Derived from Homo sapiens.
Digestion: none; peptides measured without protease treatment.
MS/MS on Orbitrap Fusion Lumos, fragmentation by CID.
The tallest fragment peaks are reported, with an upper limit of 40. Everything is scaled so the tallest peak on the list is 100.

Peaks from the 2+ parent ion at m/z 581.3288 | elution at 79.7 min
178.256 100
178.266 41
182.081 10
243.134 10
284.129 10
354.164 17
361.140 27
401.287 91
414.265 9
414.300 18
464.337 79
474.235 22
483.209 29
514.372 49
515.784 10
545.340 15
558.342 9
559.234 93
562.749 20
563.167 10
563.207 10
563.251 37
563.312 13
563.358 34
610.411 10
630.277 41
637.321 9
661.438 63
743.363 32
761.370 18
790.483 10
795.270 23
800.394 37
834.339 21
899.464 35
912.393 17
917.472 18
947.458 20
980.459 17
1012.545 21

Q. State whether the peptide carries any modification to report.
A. No.

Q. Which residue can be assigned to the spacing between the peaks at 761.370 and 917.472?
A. It works out to 156.102, which fits arginine (R) (residue mass 156.101).

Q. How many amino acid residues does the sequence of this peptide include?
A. 9 amino acid residues.

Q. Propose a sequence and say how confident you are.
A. EELEFIRIL
Est. probability: 0.98
Next best: nothing close

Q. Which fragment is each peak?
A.
y3: 401.287
y4: 514.372
y5: 661.438
y6: 790.483
b6: 761.370
b7: 917.472
b8 2+: 515.784
b3-H2O: 354.164
b4-H2O: 483.209
b5-H2O: 630.277
b6-H2O: 743.363
b7-H2O: 899.464
b8-H2O: 1012.545